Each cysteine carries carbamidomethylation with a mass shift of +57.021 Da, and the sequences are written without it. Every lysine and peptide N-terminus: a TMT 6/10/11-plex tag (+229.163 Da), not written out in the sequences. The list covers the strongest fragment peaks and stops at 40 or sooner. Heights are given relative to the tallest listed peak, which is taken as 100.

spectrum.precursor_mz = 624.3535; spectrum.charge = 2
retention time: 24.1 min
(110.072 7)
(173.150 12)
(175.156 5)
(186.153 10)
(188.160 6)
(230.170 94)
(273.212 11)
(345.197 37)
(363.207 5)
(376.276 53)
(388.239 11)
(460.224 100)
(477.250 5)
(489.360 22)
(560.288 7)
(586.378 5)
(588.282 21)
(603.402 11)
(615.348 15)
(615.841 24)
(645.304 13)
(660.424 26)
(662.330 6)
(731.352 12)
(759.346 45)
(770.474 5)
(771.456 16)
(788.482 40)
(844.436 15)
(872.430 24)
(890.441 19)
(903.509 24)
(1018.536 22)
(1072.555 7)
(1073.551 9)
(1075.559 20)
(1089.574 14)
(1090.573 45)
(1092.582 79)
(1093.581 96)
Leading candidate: DDQGNLK
Estimated confidence: almost certain
Alternatives: nothing close
Molecular formula: C47[13C]8H92N12[15N]2O18
Matched intensity: 61%
Bonds covered: 6 of 6
Measured neutral mass: 1246.692 Da
Peak labels: {"230.170": "tag ion", "345.197": "b1", "376.276": "y1", "460.224": "b2", "489.360": "y2", "560.288": "a3", "586.378": "y3-NH3", "588.282": "b3", "603.402": "y3", "615.348": "precursor-H2O++", "615.841": "precursor-NH3++", "645.304": "b4", "660.424": "y4", "731.352": "a5", "759.346": "b5", "771.456": "y5-NH3", "788.482": "y5", "844.436": "a6", "872.430": "b6", "903.509": "y6"}

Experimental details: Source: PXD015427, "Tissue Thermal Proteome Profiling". The biological material was derived from Rattus norvegicus. Digestion protease: trypsin. The mass spectrometer used was Q Exactive, with HCD as the fragmentation method.